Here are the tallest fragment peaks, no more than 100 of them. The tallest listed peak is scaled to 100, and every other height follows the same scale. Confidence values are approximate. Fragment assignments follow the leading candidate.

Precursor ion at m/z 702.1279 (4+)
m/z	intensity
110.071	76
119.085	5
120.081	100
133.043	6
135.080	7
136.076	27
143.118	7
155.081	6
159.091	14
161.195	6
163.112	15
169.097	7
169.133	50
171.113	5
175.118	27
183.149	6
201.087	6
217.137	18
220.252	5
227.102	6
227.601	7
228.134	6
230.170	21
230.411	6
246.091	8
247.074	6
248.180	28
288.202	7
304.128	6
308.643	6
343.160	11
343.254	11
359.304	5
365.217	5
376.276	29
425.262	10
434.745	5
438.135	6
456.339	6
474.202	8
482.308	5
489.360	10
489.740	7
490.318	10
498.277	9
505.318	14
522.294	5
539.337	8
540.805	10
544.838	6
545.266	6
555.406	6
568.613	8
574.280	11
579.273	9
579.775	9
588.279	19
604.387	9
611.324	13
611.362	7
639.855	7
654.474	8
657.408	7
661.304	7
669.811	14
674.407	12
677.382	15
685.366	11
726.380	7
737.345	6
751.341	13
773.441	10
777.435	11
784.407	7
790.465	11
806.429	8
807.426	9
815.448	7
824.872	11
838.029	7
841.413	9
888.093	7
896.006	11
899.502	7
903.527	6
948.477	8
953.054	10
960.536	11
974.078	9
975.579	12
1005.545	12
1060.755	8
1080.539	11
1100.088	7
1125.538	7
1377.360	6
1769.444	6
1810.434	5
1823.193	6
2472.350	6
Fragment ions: imm F 120.08; imm H 110.07; y(1) 376.28; tag ion 230.17; imm W 159.09; y(2) 505.32; b(1) 343.25; y(3) 604.39; b(4) 654.47; b(12)^2 806.43; b(10)^2 639.86; b(3) 555.41; b(2) 456.34
Putative peptide: [TMT6plex]-LLVVPMDGSHWFTMQMVVEK[TMT6plex]
Probability correct: 90%
Theoretical neutral mass: 2804.4833 Da; Precursor error: -0.3 ppm; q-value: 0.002; Organism: Mus musculus; Residues whose order the peaks leave open: P5-H10, W11-F12, T13-V17

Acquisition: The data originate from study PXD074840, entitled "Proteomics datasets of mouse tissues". The sample analysed here came from Mus musculus. The sample: strain: C57BL/6N; sex: male and female mixed in TMT set. Digested with trypsin. Fragmentation: HCD; instrument: Orbitrap Exploris 240.